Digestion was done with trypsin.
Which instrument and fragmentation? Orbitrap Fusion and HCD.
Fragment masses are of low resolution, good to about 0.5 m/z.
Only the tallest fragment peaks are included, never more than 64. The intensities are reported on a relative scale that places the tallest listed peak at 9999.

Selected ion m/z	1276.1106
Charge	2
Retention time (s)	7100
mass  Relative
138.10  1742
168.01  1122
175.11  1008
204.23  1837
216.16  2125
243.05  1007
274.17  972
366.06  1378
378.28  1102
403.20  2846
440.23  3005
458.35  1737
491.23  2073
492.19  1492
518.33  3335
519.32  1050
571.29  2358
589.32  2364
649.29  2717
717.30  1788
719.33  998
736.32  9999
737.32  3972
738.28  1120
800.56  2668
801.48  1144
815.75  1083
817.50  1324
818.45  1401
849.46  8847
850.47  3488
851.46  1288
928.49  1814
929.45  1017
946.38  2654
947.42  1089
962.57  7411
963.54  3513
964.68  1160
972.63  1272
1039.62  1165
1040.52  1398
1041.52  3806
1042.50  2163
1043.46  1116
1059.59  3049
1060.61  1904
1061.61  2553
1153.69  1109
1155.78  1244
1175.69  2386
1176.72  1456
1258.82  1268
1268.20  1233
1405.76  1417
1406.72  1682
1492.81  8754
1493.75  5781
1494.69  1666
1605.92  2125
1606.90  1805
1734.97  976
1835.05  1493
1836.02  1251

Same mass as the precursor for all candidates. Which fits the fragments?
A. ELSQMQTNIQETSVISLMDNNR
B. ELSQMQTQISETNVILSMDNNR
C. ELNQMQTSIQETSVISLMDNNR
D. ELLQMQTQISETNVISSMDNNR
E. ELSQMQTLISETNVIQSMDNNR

Selected: B, ELSQMQTQISETNVILSMDNNR.

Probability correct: 99%
Labelled peaks:
175.11	y1
243.05	b2
403.20	y3
440.23	b4-18
458.35	b4
518.33	y4
519.32	y4 isotope
571.29	b5-18
589.32	b5
649.29	y5
717.30	b6
719.33	y6-17
736.32	y6
737.32	y6 isotope
800.56	b7-18
818.45	b7
849.46	y7
850.47	y7 isotope
928.49	b8-18
946.38	b8
947.42	b8 isotope
962.57	y8
963.54	y8 isotope
1041.52	b9-18
1059.59	b9
1060.61	b9 isotope
1061.61	y9
1175.69	y10
1176.72	y10 isotope
1405.76	y12
1492.81	y13
1493.75	y13 isotope
1605.92	y14
1606.90	y14 isotope
1835.05	y16
1836.02	y16 isotope